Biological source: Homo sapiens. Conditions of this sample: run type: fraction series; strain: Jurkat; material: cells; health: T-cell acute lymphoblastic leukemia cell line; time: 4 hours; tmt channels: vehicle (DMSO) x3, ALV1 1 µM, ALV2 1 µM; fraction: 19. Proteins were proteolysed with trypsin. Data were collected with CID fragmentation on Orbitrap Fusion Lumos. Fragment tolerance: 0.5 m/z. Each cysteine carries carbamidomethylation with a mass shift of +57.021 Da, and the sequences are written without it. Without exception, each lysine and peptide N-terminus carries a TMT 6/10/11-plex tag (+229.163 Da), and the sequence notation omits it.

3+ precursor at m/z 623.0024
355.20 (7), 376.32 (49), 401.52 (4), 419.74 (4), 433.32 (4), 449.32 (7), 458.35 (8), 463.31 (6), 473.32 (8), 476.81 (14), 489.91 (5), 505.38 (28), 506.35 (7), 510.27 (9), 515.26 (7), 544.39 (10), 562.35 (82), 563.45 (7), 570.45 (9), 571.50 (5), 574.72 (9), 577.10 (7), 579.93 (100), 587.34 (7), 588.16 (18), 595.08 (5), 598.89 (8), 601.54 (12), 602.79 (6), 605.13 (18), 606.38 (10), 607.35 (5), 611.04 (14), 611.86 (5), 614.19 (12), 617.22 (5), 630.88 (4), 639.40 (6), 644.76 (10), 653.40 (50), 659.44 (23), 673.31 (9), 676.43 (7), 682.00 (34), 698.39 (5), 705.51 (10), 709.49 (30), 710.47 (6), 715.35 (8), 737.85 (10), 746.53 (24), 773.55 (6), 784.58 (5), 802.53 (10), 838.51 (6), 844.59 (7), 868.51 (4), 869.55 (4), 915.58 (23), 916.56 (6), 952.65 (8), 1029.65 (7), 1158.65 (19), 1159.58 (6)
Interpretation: Q(+0.98)LENSLNEFGEK
Match confidence: 0.90
Close rivals: QLEN(+0.98)SLNEFGEK (0.05)
Mods: deamidation on Q1
Calculated mass: 1865.9777 Da
Matched intensity: 65%
Bond coverage: 9 of 11
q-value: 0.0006
Source protein: Threonine--tRNA ligase 1, cytoplasmic (TARS1, P26639)
Residues: 518-529
Precursor neutral mass: 1865.985 Da
What each peak is, taking the likeliest candidate: b8++ at 579.93; y3 at 562.35; b9++ at 653.40; y1 at 376.32; b10++ at 682.00; y4 at 709.49; y2 at 505.38; b11++ at 746.53; b6 at 915.58; b8 at 1158.65; y6++ at 476.81; b3 at 601.54; b5 at 802.53; y3-H2O at 544.39; y6 at 952.65; b6++ at 458.35; b4 at 715.35; y3 isotope at 563.45; b6-H2O++ at 449.32; y8++ at 577.10; b7 at 1029.65; y5 at 838.51; b8 isotope at 1159.58; y4 isotope at 710.47; b6 isotope at 916.56